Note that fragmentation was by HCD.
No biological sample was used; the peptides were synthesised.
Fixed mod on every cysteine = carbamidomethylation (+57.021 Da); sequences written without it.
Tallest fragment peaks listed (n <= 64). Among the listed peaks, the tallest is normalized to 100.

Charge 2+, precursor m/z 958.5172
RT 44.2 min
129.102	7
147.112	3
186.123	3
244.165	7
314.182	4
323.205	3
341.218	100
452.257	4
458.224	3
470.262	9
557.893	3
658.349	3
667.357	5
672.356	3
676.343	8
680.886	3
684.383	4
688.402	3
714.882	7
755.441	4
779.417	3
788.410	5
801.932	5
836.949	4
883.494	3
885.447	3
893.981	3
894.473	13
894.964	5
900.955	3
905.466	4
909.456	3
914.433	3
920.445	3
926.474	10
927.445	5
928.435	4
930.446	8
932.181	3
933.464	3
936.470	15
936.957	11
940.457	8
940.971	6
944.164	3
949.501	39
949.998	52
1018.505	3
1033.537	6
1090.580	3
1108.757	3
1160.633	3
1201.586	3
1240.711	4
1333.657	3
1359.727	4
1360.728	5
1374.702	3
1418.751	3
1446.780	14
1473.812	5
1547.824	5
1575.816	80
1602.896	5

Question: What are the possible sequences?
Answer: REGIGYPFLGAATIEPPK
Estimated confidence: 99%

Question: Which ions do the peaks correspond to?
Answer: 341.218 y3 | 1575.816 b15 | 949.998 parent-NH3²⁺ | 949.501 parent-H2O²⁺ | 1446.780 b14 | 470.262 y4 | 676.343 b6 | 714.882 b14-H2O²⁺ | 129.102 y1-H2O | 244.165 y2 | 1033.537 b9 | 1547.824 a15 | 788.410 b15²⁺ | 667.357 b13²⁺ | 836.949 b16²⁺ | 684.383 y6 | 1240.711 y12 | 452.257 y4-H2O | 755.441 y7 | 323.205 y3-H2O | 920.445 b8 | 883.494 y9 | 1090.580 b10 | 779.417 b15-H2O²⁺ | 885.447 b17²⁺ | 658.349 b13-H2O²⁺ | 147.112 y1